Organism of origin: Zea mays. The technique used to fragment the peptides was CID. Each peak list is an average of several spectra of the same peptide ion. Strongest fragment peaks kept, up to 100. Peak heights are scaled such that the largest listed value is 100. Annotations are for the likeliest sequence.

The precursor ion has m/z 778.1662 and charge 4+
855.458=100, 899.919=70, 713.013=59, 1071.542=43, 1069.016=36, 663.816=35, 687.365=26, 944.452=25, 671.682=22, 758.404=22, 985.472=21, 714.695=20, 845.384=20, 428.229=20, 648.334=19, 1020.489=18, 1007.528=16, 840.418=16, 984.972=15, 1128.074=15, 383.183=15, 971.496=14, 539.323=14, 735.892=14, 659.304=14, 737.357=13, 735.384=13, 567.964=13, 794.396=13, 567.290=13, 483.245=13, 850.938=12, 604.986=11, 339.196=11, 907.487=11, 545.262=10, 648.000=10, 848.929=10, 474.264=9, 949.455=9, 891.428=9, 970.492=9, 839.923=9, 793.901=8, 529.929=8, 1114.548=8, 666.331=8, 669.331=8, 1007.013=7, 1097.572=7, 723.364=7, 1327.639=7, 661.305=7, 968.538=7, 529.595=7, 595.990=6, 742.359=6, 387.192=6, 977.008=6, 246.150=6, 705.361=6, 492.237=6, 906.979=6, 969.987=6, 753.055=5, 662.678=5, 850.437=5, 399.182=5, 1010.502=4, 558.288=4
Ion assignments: 246.150 [y2 +AR], 474.264 [y4 +ID], 687.365 [y6 +NV], 758.404 [y7 +A], 855.458 [y8 +P], 428.229 [y8²⁺], 968.538 [y9 +L], 1097.572 [y10 +E], 399.182 [b7²⁺], 737.357 [b13²⁺], 793.901 [b14²⁺ +I], 529.595 [b14³⁺], 850.437 [b15²⁺ +L], 567.290 [b15³⁺], 906.979 [b16²⁺ +I], 604.986 [b16³⁺], 971.496 [b17²⁺ +E], 648.000 [b17³⁺], 1007.013 [b18²⁺ +A], 671.682 [b18³⁺], 1071.542 [b19²⁺ +E], 714.695 [b19³⁺], 1128.074 [b20²⁺ +L], 529.929 [b14³⁺ isotope], 648.334 [b17³⁺ isotope], 794.396 [b14²⁺ isotope], 907.487 [b16²⁺ isotope], 1007.528 [b18²⁺ isotope]
Proposed peptide: GRPGYEHLSEPLHILIEAELPANVIDAR (high)
Modified residues: none; Chemical formula: C139H221N39O42; Theoretical neutral mass: 3108.6356 Da; Explained intensity: 44%; Cleavages seen: 13 of 27